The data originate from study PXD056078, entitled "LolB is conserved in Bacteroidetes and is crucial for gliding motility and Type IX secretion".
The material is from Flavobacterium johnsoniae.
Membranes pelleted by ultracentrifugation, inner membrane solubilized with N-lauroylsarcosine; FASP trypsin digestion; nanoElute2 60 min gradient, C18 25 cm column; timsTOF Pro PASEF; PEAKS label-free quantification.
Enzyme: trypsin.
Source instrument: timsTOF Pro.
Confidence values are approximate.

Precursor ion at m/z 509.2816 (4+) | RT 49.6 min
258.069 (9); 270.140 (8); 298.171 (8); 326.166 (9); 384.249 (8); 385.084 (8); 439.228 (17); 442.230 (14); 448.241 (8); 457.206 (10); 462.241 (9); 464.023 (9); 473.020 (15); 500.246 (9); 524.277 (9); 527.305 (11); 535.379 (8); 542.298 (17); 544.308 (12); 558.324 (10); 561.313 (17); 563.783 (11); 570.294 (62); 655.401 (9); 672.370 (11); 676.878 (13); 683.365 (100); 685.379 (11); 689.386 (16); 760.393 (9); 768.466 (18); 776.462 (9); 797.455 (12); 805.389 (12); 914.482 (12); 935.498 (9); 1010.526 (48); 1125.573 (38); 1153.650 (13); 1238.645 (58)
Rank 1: FPDLPLIIDPSHITGDRK [high, 90%]
Molecular formula: C93H148N24O27 | Calculated monoisotopic mass: 2033.0946 Da | Mass error: +1.3 ppm | Bonds covered: 6 of 17
Identified fragments: y6 689.39 | y9 1010.53 | y10 1125.57 | y11 1238.65 | b5 570.29 | b6 683.37 | y6-NH3 672.37 | y8-H2O++ 448.24 | b17-H2O++ 935.50 | int. PDL 326.17 | int. SHIT 439.23